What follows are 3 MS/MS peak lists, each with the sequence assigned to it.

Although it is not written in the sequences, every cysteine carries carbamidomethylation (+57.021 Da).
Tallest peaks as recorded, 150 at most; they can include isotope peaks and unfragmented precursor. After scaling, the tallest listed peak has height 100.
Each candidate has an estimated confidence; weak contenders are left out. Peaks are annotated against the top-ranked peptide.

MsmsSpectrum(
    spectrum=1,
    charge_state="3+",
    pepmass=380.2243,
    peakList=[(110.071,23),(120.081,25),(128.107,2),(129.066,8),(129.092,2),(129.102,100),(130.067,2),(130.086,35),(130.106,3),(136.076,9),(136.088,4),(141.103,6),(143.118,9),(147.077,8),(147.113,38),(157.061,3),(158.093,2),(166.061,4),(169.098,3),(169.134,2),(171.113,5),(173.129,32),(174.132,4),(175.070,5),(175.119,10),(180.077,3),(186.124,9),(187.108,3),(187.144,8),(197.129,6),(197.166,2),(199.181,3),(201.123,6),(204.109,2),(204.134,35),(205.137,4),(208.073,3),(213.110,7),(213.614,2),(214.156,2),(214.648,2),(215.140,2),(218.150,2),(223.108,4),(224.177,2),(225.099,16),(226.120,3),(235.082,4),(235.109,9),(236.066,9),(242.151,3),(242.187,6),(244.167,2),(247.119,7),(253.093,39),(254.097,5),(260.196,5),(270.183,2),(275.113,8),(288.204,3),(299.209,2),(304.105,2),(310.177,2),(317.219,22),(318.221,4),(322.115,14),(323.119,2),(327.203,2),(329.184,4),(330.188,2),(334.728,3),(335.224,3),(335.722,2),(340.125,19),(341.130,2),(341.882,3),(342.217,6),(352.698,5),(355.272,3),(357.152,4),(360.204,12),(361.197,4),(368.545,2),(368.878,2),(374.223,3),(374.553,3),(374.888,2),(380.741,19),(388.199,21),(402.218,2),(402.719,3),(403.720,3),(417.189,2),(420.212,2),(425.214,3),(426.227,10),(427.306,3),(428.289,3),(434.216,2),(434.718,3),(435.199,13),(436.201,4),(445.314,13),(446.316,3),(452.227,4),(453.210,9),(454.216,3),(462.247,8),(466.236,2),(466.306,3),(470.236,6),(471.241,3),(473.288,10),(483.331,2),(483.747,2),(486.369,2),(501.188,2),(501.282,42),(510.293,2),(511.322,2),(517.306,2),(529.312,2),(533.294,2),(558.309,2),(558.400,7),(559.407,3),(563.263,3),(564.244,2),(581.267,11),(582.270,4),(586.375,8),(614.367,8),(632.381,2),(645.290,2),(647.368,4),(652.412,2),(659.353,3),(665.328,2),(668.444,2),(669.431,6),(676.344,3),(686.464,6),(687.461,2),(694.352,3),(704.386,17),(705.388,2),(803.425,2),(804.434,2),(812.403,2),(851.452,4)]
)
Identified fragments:
mz,ion
147.11,y1+
204.13,y2+
317.22,y3+
445.31,y4+
558.40,y5+
686.46,y6+
341.88,y9+++
253.09,b2+
340.13,b3+
453.21,b4+
581.27,b5+
694.35,b6+
129.10,y1-H2O+
130.09,y1-NH3+
186.12,y2-H2O+
187.11,y2-NH3+
299.21,y3-H2O+
427.31,y4-H2O+
428.29,y4-NH3+
214.65,y4-NH3++
669.43,y6-NH3+
235.08,b2-H2O+
322.12,b3-H2O+
435.20,b4-H2O+
563.26,b5-H2O+
564.24,b5-NH3+
676.34,b6-H2O+
804.43,b7-H2O+
402.72,b7-H2O++
225.10,a2+
425.21,a4+
374.22,precursor-H2O+++
374.55,precursor-NH3+++
329.18,int(SIQ)
355.27,int(IKI)
483.33,int(IQIK)
110.07,Imm-H
130.11,y1-H2O+ isotope
205.14,y2+ isotope
254.10,b2+ isotope
318.22,y3+ isotope
323.12,b3-H2O+ isotope
330.19,int(SIQ) isotope
341.13,b3+ isotope
374.89,precursor-NH3+++ isotope
436.20,b4-H2O+ isotope
446.32,y4+ isotope
454.22,b4+ isotope
559.41,y5+ isotope
582.27,b5+ isotope
687.46,y6+ isotope
Proposed peptide: DHSIQIKIGK
Confidence: almost certain

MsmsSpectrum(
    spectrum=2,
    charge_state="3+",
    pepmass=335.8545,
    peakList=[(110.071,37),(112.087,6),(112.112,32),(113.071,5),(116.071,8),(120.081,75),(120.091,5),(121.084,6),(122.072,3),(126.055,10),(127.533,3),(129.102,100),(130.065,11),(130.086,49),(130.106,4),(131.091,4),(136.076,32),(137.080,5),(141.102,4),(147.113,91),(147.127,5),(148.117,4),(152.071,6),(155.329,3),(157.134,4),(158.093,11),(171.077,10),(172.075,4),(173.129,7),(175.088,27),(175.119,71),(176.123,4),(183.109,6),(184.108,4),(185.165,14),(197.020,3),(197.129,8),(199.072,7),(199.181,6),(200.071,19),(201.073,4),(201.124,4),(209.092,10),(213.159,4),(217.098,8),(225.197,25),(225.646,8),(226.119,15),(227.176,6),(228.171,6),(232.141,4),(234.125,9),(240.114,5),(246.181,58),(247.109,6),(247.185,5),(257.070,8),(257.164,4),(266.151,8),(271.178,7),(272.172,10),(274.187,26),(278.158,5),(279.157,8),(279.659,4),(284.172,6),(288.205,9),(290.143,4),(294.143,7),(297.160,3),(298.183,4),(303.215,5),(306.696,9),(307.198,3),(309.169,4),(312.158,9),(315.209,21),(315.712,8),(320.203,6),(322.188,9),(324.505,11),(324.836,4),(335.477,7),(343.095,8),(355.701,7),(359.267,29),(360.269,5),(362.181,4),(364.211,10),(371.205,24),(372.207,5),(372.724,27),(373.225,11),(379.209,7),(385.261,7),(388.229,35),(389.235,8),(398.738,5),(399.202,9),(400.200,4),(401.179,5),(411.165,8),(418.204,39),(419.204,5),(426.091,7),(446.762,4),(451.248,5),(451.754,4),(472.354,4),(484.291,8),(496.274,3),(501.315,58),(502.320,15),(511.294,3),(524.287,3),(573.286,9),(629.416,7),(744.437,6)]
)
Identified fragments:
mz,ion
175.12,y1+
274.19,y2+
388.23,y3+
501.32,y4+
629.42,y5+
315.21,y5++
744.44,y6+
372.72,y6++
158.09,y1-NH3+
257.16,y2-NH3+
371.21,y3-NH3+
484.29,y4-NH3+
306.70,y5-NH3++
364.21,y6-NH3++
234.13,a2+
112.09,Imm-R-NH3
120.08,Imm-F
121.08,Imm-F isotope
176.12,y1+ isotope
307.20,y5-NH3++ isotope
315.71,y5++ isotope
372.21,y3-NH3+ isotope
373.23,y6++ isotope
389.24,y3+ isotope
502.32,y4+ isotope
Proposed peptide: NFDKLNVR
Confidence: almost certain

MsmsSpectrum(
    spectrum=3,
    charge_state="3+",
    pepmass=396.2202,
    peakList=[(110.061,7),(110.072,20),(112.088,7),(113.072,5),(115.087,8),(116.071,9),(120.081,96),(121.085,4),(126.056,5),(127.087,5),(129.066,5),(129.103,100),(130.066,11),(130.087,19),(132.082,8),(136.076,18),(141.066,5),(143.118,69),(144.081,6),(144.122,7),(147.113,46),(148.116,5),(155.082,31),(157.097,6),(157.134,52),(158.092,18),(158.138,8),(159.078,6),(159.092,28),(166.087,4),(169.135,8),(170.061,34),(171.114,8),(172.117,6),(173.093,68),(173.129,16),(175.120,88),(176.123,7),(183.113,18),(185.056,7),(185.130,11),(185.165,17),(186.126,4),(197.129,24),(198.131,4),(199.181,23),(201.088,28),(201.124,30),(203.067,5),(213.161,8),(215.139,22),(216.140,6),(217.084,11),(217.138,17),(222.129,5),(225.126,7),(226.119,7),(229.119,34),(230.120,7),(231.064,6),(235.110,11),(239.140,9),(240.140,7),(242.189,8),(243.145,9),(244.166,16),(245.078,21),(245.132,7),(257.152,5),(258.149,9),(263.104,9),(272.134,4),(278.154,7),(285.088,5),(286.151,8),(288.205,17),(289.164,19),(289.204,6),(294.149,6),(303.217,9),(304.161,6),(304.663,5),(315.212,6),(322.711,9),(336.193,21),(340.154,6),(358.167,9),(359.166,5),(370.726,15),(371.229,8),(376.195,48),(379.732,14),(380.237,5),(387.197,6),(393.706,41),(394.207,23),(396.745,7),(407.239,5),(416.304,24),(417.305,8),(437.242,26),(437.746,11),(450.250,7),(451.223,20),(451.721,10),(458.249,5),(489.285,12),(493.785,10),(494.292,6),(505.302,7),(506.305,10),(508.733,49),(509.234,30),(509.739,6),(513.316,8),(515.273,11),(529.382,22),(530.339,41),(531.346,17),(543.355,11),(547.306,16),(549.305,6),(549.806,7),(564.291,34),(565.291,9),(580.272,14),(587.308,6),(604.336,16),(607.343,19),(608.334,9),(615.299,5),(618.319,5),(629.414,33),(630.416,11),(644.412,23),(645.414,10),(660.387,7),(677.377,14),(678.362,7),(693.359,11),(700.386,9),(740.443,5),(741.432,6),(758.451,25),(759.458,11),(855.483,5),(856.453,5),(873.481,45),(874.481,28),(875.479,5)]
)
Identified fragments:
mz,ion
175.12,y1+
303.22,y2+
416.30,y3+
529.38,y4+
644.41,y5+
322.71,y5++
758.45,y6+
379.73,y6++
158.09,y1-NH3+
740.44,y6-H2O+
741.43,y6-NH3+
370.73,y6-H2O++
225.13,b2-H2O+
215.14,a2+
112.09,Imm-R-NH3
176.12,y1+ isotope
371.23,y6-H2O++ isotope
380.24,y6++ isotope
417.31,y3+ isotope
645.41,y5+ isotope
759.46,y6+ isotope
Proposed peptide: LEGENDLLKR
Confidence: highly likely

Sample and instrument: Taxon: Homo sapiens. enzyme=trypsin. Instrument = Q Exactive HF.